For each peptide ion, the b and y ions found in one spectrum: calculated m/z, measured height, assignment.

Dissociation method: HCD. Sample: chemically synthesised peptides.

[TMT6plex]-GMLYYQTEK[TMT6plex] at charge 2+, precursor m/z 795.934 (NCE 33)
694.380 100 "b4"
531.316 96 "b3"
418.232 86 "b2"
376.276 79 "y1"
897.488 77 "y5"
1060.551 63 "y6"
606.366 56 "y3"
857.443 52 "b5"
734.425 47 "y4"
985.501 44 "b6"
287.192 36 "b1"
505.318 35 "y2"
1173.635 34 "y7"
1215.592 30 "b8"
1086.549 24 "b7"
1304.676 14 "y8"
449.248 2 "y5++"

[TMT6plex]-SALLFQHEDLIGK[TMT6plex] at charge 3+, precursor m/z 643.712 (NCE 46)
501.323 100 "b3"
614.407 84 "b4"
388.239 50 "b2"
433.297 48 "y2"
761.476 23 "b5"
546.381 20 "y3"
317.202 16 "b1"
376.276 14 "y1"
889.534 12 "b6"
659.465 10 "y4"
774.492 7 "y5"
635.835 4 "b9++"
903.535 4 "y6"
513.800 1 "b7++"

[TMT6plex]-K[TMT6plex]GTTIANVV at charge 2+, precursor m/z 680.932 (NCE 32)
572.858 100 "b7++"
622.392 53 "b8++"
515.837 23 "b6++"
480.318 13 "b5++"
423.776 6 "b4++"
217.155 3 "y2"
959.629 3 "b5"
1030.666 3 "b6"
1144.709 3 "b7"
587.428 1 "b1"
846.545 1 "b4"

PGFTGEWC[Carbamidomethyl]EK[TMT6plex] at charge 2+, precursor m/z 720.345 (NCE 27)
665.349 100 "y3"
851.428 77 "y4"
302.150 51 "b3"
155.081 48 "b2"
376.276 48 "y1"
1037.492 48 "y6"
505.318 41 "y2"
589.262 37 "b6"
1138.540 27 "y7"
403.198 24 "b4"
980.471 17 "y5"
569.774 12 "y7++"
775.341 12 "b7"
643.308 11 "y8++"
460.219 9 "b5"
1285.608 6 "y8"
1342.630 6 "y9"
671.819 5 "y9++"
1064.414 3 "b9"
935.372 2 "b8"

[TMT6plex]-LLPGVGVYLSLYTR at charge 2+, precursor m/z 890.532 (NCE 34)
1324.726 100 "y12"
456.338 98 "b2"
343.254 89 "b1"
1437.810 26 "y13"
1071.583 17 "y9"
175.119 12 "y1"
709.481 8 "b5"
865.571 8 "b7"
766.502 7 "b6"
1227.673 7 "y11"
1028.634 6 "b8"
719.409 5 "y13++"
915.493 5 "y7"
610.413 4 "b4"
639.346 4 "y5"
662.867 4 "y12++"
752.430 4 "y6"

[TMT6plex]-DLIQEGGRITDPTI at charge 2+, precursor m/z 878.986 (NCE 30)
714.388 100 "b11++"
345.197 6 "b1"
330.202 4 "y3"
458.281 4 "b2"
571.365 4 "b3"
549.809 2 "b8++"
699.424 2 "b4"
813.438 2 "b13++"
828.466 2 "b5"
656.875 1 "b10++"
929.505 1 "y9"
1186.606 1 "y11"

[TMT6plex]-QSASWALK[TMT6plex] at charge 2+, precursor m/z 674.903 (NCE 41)
376.276 100 "y1"
603.330 60 "b4"
358.229 54 "b1"
860.446 51 "b6"
560.397 43 "y3"
489.360 42 "y2"
516.298 33 "b3"
445.261 32 "b2"
991.577 32 "y7"
789.409 30 "b5"
833.508 22 "y5"
973.530 22 "b7"
746.476 18 "y4"
904.545 12 "y6"
417.258 7 "y5++"

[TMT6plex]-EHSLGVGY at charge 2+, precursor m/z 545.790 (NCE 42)
583.304 100 "b3"
496.272 92 "b2"
377.208 69 "b5++"
753.409 63 "b5"
359.213 58 "b1"
182.081 54 "y1"
239.103 45 "y2"
696.388 23 "b4"
348.698 14 "b4++"
852.478 2 "b6"
909.499 2 "b7"

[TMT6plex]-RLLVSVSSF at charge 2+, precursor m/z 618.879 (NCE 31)
492.824 100 "b7++"
536.340 80 "b8++"
253.118 52 "y2"
897.608 47 "b6"
166.086 45 "y1"
449.308 44 "b6++"
984.640 42 "b7"
798.540 33 "b5"
399.774 29 "b5++"
711.508 19 "b4"
1071.672 15 "b8"
340.150 14 "y3"
356.258 10 "b4++"
612.439 9 "b3"
386.271 6 "b1"
499.355 4 "b2"
526.251 3 "y5"